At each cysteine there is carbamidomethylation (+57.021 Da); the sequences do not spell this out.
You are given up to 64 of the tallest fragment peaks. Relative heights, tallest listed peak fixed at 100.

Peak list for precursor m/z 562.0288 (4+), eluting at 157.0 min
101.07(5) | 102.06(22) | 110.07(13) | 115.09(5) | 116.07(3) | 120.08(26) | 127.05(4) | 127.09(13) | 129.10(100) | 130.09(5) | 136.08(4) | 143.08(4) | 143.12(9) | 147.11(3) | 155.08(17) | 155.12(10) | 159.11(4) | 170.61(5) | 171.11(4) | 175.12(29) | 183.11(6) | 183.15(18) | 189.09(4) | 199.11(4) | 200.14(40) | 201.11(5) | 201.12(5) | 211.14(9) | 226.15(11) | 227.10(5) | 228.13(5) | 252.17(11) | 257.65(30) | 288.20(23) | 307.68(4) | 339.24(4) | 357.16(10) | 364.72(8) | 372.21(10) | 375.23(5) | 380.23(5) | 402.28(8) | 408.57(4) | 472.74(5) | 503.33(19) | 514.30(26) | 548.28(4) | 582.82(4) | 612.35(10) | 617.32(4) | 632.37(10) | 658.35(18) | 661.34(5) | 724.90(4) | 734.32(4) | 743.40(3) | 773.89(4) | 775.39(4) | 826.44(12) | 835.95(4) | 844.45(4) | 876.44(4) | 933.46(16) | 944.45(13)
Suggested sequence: KPGPPLS[Phospho]PEIRS[Phospho]PAGSPELR
Conf.: good
Lower-ranked matches: none close
Molecular formula: C92H155N27O34P2 | Calculated mass: 2244.0705 Da | Intensity explained: 27% | Bond coverage: 7 of 19 | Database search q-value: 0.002 | Protein match: Chromosome alignment-maintaining phosphoprotein 1 (CHAMP1, Q96JM3) | Measured neutral mass: 2244.086 Da | Residues the ladder does not order: K1-P2, G3-P4, P5-S12, P13-A14, G15-S16, P17-E18
Peak identities: imm E = 102.06; y1 = 175.12; b2 = 226.15; y4^2+ = 257.65; y2 = 288.20; b4 = 380.23; y4 = 514.30; y11-H3PO4^2+ = 582.82; y6 = 658.35; b12-H3PO4^2+ = 661.34; b15-H3PO4^2+ = 773.89; y8 = 826.44

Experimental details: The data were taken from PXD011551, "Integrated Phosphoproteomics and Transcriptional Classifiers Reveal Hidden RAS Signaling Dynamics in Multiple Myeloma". The origin of the sample is Homo sapiens. The sample: health: multiple myeloma; strain: AMO-1; extract: phosphopeptide enrichment (Fe3+-IMAC). For digestion, trypsin was used. How were the spectra acquired? On Q Exactive Plus, using HCD.